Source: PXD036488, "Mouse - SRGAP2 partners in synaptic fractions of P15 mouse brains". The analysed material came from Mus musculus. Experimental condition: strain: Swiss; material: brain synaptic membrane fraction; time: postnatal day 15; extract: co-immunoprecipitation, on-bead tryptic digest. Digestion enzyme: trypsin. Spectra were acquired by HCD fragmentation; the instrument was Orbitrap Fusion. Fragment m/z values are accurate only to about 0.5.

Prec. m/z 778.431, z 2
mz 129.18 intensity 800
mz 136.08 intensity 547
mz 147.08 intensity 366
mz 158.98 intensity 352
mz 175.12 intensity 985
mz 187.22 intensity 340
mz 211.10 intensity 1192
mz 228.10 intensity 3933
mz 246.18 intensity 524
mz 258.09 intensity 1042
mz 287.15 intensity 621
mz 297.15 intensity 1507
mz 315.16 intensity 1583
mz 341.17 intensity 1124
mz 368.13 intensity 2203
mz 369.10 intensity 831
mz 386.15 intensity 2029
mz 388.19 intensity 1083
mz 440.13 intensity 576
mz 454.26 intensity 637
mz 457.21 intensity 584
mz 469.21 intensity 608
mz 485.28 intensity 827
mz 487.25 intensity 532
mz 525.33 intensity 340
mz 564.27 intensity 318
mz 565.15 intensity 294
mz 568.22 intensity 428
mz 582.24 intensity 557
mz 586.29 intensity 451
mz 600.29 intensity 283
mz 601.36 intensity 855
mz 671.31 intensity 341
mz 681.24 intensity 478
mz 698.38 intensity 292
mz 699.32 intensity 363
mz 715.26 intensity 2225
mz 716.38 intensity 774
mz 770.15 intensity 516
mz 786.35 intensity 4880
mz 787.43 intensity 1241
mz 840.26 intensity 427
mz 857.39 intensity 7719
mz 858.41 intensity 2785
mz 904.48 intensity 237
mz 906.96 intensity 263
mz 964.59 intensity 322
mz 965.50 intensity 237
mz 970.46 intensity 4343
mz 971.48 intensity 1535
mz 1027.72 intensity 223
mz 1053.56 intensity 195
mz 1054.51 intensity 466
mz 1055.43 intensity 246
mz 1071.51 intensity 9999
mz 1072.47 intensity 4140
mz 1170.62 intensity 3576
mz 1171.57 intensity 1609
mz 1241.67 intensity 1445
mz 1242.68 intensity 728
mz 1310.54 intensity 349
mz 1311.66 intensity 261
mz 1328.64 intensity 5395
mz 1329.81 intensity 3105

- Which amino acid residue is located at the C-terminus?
  K, that is, lysine.

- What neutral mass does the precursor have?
  With 1.00728 as the proton mass, (m/z − 1.00728) × 2 = 1554.847 Da.

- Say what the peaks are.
  147.08 y1, 485.28 y4, 386.15 y6++, 857.39 y7, 970.46 y8, 586.29 b5, 699.32 b6, 786.35 b7, 1071.51 b9, 129.18 y1-H2O, 840.26 y7-NH3, 454.26 b4-H2O, 568.22 b5-H2O, 681.24 b6-H2O, 1053.56 b9-H2O, 1054.51 b9-NH3, 187.22 a2, 158.98 W immonium, 787.43 b7 isotope, 858.41 y7 isotope, 971.48 y8 isotope, 1055.43 b9-NH3 isotope, 1072.47 b9 isotope

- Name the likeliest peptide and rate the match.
  1) DVRTNLSWVLQPK [0.90]

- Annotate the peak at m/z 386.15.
  The peak at m/z 386.15 belongs to y6++, i.e. the last 6 residues (WVLQPK), charge 2+.

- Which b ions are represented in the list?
  b5, b6, b7 and b9.

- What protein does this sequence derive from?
  Mucin-4 (Muc4, Q8JZM8), residues 3075 to 3087.

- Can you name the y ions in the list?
  y1, y4, y6, y7 and y8.